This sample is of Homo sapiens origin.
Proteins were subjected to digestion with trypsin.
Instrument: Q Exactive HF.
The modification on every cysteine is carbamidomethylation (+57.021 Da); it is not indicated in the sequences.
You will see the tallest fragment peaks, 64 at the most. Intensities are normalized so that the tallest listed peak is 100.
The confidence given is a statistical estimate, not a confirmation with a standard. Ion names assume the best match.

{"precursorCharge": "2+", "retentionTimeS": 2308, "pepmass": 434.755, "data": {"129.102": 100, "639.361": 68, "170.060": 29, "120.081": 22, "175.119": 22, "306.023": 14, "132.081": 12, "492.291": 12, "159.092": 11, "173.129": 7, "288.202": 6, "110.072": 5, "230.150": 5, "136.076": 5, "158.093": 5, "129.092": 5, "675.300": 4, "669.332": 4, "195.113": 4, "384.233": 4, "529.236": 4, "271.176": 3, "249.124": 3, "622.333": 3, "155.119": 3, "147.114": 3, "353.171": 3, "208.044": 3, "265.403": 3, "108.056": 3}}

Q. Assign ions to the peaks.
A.
| m/z | ion |
|---|---|
| 175.12 | y1+ +R |
| 288.20 | y2+ +L |
| 492.29 | y4+ +GF |
| 639.36 | y5+ +F |
| 384.23 | y6++ +K |
| 230.15 | b2+ +TK |
| 158.09 | y1-NH3+ |
| 271.18 | y2-NH3+ |
| 622.33 | y5-NH3+ |
| 120.08 | imm F |

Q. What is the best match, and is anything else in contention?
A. TKFGFLR (99%)

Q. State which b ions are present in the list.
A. b2.